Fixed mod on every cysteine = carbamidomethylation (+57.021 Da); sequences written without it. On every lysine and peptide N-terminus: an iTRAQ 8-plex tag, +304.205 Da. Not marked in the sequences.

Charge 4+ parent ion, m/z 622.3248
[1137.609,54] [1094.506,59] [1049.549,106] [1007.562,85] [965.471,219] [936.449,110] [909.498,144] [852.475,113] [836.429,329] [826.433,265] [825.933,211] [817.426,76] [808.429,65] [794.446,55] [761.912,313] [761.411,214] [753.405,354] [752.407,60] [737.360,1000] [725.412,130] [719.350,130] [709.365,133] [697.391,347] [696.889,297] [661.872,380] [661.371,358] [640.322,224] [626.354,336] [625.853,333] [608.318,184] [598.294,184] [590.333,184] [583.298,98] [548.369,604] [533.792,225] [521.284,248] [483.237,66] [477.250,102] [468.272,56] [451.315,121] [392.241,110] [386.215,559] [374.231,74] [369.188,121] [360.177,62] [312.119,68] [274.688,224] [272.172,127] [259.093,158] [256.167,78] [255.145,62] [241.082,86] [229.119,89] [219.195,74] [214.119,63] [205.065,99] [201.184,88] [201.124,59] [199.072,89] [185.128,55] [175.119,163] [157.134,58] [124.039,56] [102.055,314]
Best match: SESEVEEAAAIIAQRPDNPR
How sure: almost certain
Mods: only the fixed ones | Monoisotopic mass: 2485.2715 Da | Intensity explained: 74% | Bonds covered: 16 of 19 | Precursor neutral mass: 2485.270 Da | Order not shown by the fragments: A13-R15, P16-D17
Ions assigned: 102.06 [immonium E], 157.13 [internal AI-CO], 175.12 [y1], 185.13 [internal AI], 201.12 [internal EV-CO], 214.12 [internal AAA], 229.12 [internal EV], 241.08 [internal EE-H2O], 255.15 [y2-NH3], 256.17 [internal AAI], 259.09 [internal EE], 272.17 [y2], 369.19 [y3-NH3], 386.22 [y3], 392.24 [b1], 477.25 [y8++], 483.24 [y4-H2O], 521.28 [b2], 533.79 [y9++], 590.33 [y10++], 598.29 [y5], 608.32 [b3], 625.85 [y11++], 626.35 [y11++ 13C], 661.37 [y12++], 661.87 [y12++ 13C], 696.89 [y13++], 697.39 [y13++ 13C], 709.37 [a4], 719.35 [b4-H2O], 737.36 [b4], 752.41 [y14-H2O++], 761.41 [y14++], 761.91 [y14++ 13C], 808.43 [a5], 817.43 [y15-NH3++], 825.93 [y15++], 826.43 [y15++ 13C], 836.43 [b5], 965.47 [b6], 1049.55 [y9-NH3], 1094.51 [b7]
Probable second peptide in the scan: YDGLVGM[Oxidation]FDPK/3 at m/z 622.67, with 451.32 [y1], 548.37 [y2], 583.30 [b2], 640.32 [b3], 753.41 [b4], 852.48 [b5], 909.50 [b6]

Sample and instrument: Sample from Rattus rattus. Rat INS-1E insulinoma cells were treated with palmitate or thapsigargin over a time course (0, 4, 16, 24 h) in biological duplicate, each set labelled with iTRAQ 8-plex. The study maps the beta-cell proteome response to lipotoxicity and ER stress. The sample: material: INS-1E insulinoma cells; strain: INS-1E. Digested with trypsin. MS/MS on LTQ Orbitrap Velos, fragmentation by HCD.